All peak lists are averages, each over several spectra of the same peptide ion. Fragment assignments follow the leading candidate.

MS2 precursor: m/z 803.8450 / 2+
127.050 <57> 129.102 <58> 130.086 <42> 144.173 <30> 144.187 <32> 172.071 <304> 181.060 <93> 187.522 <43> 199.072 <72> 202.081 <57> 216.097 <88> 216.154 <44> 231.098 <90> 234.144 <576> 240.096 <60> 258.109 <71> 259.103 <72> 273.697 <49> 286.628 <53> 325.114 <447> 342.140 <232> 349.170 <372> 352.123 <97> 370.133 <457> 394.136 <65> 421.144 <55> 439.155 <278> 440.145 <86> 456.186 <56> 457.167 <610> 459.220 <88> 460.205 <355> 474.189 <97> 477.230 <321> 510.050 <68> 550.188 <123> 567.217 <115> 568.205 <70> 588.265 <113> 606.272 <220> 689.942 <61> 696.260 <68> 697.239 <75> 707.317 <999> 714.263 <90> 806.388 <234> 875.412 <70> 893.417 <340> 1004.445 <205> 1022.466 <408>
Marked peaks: y_2 +SK (234.14), y_3 +D (349.17), y_4 +Q (477.23), y_5 +E (606.27), y_6 +T (707.32), y_7 +V (806.39), y_8 +S (893.42), y_9 +E (1022.47), b_2 +Q[-17.0265]S (199.07), b_4 +GN (370.13), b_5 +S (457.17), b_7 +QE (714.26), y_1-H2O (129.10), y_1-NH3 (130.09), y_4-H2O (459.22), y_4-NH3 (460.21), y_5-H2O (588.27), y_8-H2O (875.41), y_9-H2O (1004.45), b_2-H2O (181.06), b_4-H2O (352.12), b_5-H2O (439.16), b_5-NH3 (440.15), b_6-H2O (567.22), b_6-NH3 (568.21), b_7-H2O (696.26), b_7-NH3 (697.24), a_4 (342.14), int. GN (172.07), int. NS (202.08), int. SQ (216.10), int. TE (231.10), int. QE-H2O (240.10), int. QE (258.11), int. SGN (259.10), int. TEQD (474.19)
Candidate sequences:
  Q[-17.0265]SGNSQESVTEQDSK - 99%
Theoretical neutral mass: 1605.6754 Da
Matched intensity: 86%
Cleavages seen: 11 of 14
Stretches of unproven order: Q1-S2, G3-N4, S14-K15

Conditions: Fragmentation type: HCD.